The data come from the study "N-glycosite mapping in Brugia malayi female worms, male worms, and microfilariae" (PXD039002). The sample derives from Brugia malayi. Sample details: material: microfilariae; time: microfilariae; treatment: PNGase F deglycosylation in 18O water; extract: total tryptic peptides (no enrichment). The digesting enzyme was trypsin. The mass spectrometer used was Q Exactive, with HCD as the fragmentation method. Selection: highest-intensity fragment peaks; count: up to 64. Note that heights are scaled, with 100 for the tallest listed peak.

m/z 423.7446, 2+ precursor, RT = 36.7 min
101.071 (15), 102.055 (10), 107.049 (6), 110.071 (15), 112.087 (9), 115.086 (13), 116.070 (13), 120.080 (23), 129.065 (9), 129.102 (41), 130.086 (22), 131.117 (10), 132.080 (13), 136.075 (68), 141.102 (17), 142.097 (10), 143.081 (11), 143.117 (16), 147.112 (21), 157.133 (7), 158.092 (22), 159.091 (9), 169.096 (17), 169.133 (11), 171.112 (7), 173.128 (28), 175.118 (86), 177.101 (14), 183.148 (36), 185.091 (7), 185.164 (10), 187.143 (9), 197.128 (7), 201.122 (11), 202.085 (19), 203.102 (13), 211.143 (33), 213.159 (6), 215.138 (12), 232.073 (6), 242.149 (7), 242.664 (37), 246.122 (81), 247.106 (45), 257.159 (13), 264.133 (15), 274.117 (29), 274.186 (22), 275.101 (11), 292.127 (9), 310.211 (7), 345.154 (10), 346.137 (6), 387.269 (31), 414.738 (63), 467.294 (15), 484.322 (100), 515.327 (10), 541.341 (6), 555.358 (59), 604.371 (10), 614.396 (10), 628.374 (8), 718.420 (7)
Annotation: 175.12 = y1, 274.19 = y2, 387.27 = y3, 484.32 = y4, 242.66 = y4^2, 555.36 = y5, 718.42 = y6, 292.13 = b2, 158.09 = y1-NH3, 257.16 = y2-NH3, 467.29 = y4-NH3, 274.12 = b2-H2O, 275.10 = b2-NH3, 345.15 = b3-H2O, 346.14 = b3-NH3, 101.07 = a1, 264.13 = a2, 414.74 = parent-H2O^2, 141.10 = internal AP-CO, 169.10 = internal AP, 183.15 = internal PL-CO, 185.16 = internal LV-CO, 211.14 = internal PL, 213.16 = internal LV, 310.21 = internal PLV, 112.09 = imm R-NH3, 136.08 = imm Y
First choice: QYAPLVR (99%)
Modified residues: none
Cleavages seen: 6 of 6
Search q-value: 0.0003
Protein: V-type proton ATPase subunit C (bma-vha-11, A0A0K0IZV8)
Position in protein: 331-337
Order taken from the database: none